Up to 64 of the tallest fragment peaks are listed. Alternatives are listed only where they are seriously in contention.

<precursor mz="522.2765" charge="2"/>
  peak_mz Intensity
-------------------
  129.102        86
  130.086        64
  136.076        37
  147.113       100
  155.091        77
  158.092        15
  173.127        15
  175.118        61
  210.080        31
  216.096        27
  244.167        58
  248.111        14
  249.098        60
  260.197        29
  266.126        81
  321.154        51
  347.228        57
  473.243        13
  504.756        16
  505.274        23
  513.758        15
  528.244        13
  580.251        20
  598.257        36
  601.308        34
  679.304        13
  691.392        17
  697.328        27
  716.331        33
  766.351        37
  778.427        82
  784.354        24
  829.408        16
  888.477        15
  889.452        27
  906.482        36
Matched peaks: 147.113 y1 +K, 260.197 y2 +L, 347.228 y3 +S, 691.392 y7, 778.427 y8 +S, 906.482 y9 +Q, 266.126 b2 +HQ, 598.257 b6, 697.328 b7 +V, 784.354 b8 +S, 129.102 y1-H2O, 130.086 y1-NH3, 888.477 y9-H2O, 889.452 y9-NH3, 248.111 b2-H2O, 249.098 b2-NH3, 580.251 b6-H2O, 679.304 b7-H2O, 766.351 b8-H2O, 513.758 precursor-NH3++, 216.096 int. QS
Sequence: HQSSGTVSLK
Match confidence: very strong
Mods: none
Error: -2.2 ppm
Matched intensity: 64%
Cleavages seen: 7 of 9
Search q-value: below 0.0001
Stretches of unproven order: S4-T6

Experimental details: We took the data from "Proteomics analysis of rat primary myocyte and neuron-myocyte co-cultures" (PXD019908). Source organism: Rattus norvegicus. The proteins had been digested by trypsin. The instrument was Q Exactive.